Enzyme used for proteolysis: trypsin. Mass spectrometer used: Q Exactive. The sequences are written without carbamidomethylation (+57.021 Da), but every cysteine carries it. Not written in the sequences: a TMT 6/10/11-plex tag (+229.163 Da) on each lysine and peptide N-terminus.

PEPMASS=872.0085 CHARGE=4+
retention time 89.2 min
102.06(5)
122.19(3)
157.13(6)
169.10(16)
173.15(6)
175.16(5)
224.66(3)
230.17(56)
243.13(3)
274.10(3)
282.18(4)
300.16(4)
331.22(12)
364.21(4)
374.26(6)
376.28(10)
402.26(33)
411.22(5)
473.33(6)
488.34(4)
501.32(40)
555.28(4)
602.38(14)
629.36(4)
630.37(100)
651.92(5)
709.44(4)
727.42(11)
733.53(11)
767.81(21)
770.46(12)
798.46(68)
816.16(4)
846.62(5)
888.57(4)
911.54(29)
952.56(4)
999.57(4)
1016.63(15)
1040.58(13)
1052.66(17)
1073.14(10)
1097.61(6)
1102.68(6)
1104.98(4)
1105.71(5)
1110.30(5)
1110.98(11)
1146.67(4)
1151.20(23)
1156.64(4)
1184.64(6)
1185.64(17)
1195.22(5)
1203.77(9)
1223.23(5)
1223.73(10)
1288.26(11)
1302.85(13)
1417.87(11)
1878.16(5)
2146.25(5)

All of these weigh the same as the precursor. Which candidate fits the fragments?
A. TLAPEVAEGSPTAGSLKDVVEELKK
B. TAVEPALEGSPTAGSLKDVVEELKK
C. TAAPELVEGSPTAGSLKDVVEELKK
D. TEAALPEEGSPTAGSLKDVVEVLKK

B, i.e. TAVEPALEGSPTAGSLKDVVEELKK.

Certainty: high
Fragment ions: 630.37 is b4, 798.46 is b6, 230.17 is cleaved tag, 501.32 is b3, 402.26 is b2, 911.54 is b7, 1151.20 is y15++, 767.81 is y15+++, 169.10 is internal PA, 1016.63 is y12++, 602.38 is a4, 1040.58 is b8, 1302.85 is y7, 331.22 is b1, 770.46 is a6, 727.42 is b5, 733.53 is y2, 1417.87 is y8, 376.28 is y1, 1223.73 is y17++ iso1, 1203.77 is y6, 1184.64 is b10, 374.26 is a2, 1097.61 is b9, 473.33 is a3, 1102.68 is y14++, 651.92 is y7++, 1223.23 is y17++, 102.06 is imm E, 846.62 is y3, 411.22 is internal EPAL, 300.16 is internal AVE, 952.56 is y21+++, 488.34 is y4++, 709.44 is y8++, 1156.64 is a10, 282.18 is internal PAL, 555.28 is internal PALEGS, 243.13 is internal LE, 274.10 is internal EGS